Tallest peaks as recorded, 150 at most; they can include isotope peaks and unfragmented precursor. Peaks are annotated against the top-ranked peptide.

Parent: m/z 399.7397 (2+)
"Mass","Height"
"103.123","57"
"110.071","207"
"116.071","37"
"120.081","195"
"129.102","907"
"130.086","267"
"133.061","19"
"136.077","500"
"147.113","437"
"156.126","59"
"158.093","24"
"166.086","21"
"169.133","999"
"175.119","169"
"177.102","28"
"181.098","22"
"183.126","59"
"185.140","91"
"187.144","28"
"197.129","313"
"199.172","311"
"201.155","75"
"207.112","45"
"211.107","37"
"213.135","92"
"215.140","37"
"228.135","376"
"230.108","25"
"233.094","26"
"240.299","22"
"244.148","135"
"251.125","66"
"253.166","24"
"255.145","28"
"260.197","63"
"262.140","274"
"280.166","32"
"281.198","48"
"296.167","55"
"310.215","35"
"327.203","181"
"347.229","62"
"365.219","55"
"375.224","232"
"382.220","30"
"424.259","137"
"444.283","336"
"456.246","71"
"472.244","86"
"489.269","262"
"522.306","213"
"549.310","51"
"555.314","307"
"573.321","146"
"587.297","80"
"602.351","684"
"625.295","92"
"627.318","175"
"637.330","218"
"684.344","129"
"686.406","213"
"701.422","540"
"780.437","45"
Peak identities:
169.133	a2
129.102	y1-H2O
602.351	y5
701.422	y6
147.113	y1
228.135	LN internal
197.129	b2
262.140	y2
130.086	y1-NH3
489.269	y4
375.224	y3
327.203	VLN internal
424.259	b4
472.244	y4-NH3
456.246	LNLD internal
310.215	b3
Top candidate: PVLNLDK
Conf.: 0.50
Other contenders: PVINIDK (0.50)

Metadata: Protease for the digest: trypsin.